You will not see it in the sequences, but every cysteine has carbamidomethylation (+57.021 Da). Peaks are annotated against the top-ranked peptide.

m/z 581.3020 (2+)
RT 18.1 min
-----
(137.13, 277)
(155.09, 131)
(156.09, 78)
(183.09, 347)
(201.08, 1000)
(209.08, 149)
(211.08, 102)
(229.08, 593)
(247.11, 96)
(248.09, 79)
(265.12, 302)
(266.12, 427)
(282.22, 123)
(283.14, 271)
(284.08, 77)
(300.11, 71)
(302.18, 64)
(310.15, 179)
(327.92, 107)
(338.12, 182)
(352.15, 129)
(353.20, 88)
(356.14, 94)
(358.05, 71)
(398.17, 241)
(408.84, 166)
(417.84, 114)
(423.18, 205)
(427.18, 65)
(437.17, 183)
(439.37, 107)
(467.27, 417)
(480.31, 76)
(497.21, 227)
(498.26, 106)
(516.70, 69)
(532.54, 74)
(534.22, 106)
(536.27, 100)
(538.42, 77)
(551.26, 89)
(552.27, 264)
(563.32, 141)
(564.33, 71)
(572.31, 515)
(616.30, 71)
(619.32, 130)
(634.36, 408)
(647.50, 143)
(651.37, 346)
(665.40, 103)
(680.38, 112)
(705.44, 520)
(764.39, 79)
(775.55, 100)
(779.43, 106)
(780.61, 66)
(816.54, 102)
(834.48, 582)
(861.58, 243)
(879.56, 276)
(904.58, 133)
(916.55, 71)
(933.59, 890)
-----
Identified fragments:
y1 +K(+8.01)	155.09
y2 +Q	283.14
y3 +D	398.17
y4 +V	497.21
y5 +H	634.36
y6 +A	705.44
y7 +E	834.48
y7^2	417.84
y8 +V	933.59
y8^2	467.27
y9^2 +V	516.70
b2 +EV	229.08
b6	665.40
b7 +V	764.39
b8 +D	879.56
y1-H2O	137.13
y2-H2O	265.12
y4-NH3	480.31
y5-H2O	616.30
y8-NH3	916.55
b2-H2O	211.08
b3-H2O	310.15
b4-H2O	439.37
b8-H2O	861.58
a2	201.08
a3	300.11
precursor-H2O^2	572.31
Suggested sequence: EVVEAHVDQK(+8.01) - 0.99
Mods: a heavy SILAC label on K10
Elemental formula: C43[13C]6H80N12[15N]2O18
Share of listed intensity explained: 61%
Backbone bonds with an ion: 9 of 9
Protein: Glutamine amidotransferase-like class 1 domain-containing protein 3, mitochondrial (GATD3, P0DPI2)
Residues the ladder does not order: none

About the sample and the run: The sample under study is from Homo sapiens. Recorded for this sample: strain: HEK293 Flp-In T-REx; material: whole cell lysate; medium: SILAC DMEM high glucose with 10% dialyzed FBS; time: 72 h after siRNA transfection; silac mix: TRABD siRNA versus non-targeting siRNA. Cleaved with trypsin. Instrument: Orbitrap Ascend; fragmentation: HCD. Fragment masses are of low resolution, good to about 0.5 m/z.